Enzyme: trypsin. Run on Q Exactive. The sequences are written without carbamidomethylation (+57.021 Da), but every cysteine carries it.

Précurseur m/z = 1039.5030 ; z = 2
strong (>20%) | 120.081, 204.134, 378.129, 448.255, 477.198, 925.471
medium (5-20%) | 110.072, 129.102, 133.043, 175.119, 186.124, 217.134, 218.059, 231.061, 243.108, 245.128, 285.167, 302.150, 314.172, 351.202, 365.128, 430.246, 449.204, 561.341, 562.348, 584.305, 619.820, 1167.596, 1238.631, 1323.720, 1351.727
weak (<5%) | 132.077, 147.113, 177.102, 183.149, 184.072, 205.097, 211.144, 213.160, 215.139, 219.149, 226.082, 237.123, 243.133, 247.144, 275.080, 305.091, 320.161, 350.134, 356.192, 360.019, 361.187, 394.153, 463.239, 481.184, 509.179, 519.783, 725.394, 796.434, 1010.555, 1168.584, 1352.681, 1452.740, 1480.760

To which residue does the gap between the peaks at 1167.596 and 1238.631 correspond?
A residue mass of 71.037, that of alanine (A), matches the observed gap of 71.035.

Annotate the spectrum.
m/z 237.123: y2
m/z 285.167: b2
m/z 725.394: b6
m/z 796.434: b7
m/z 925.471: b8
m/z 519.783: b9++
m/z 1167.596: b10
m/z 584.305: b10++
m/z 1238.631: b11
m/z 619.820: b11++
m/z 1351.727: b12
m/z 1480.760: b13
m/z 1323.720: a12
m/z 275.080: internal-GCG
m/z 305.091: internal-SGC
m/z 314.172: internal-AEI
m/z 365.128: internal-CGF
m/z 120.081: immonium F
m/z 133.043: immonium C(cam)

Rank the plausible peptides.
RQPLTEAEIEAIESGCGFA (prob. 99%)

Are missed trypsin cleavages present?
1, on the C-terminal side of R1.

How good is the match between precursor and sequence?
Theoretical m/z 1039.4966; mass error +6.2 ppm.

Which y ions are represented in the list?
y2.

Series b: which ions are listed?
b2, b6, b7, b8, b9, b10, b11, b12 and b13.